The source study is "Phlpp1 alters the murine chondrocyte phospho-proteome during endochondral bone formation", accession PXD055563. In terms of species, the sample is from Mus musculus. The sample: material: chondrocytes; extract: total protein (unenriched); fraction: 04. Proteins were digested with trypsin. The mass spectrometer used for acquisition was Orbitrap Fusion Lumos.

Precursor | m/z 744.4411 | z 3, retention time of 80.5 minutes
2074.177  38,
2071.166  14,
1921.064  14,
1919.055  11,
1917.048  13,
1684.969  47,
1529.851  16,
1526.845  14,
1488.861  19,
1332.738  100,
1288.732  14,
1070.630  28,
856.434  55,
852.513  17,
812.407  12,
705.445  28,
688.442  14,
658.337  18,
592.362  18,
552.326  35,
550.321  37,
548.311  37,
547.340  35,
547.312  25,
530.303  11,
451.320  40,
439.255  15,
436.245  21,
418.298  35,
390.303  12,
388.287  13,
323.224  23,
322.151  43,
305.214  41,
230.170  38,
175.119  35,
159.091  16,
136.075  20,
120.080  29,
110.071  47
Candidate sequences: {"(+304.21)-LEPSLVK(+304.21)PTPGMTPR": "90%"}
Calculated monoisotopic mass: 2230.3005 Da
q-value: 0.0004
From protein: Borealin (Cdca8, Q8BHX3)
Position in protein: 186-200
Peak labels: y1 175.119, whole tag 305.214, a1 390.303, b1 418.298, b2 547.340, y6 658.337, b7^2+ 688.442, y8 856.434, y9 1288.732, y13 1684.969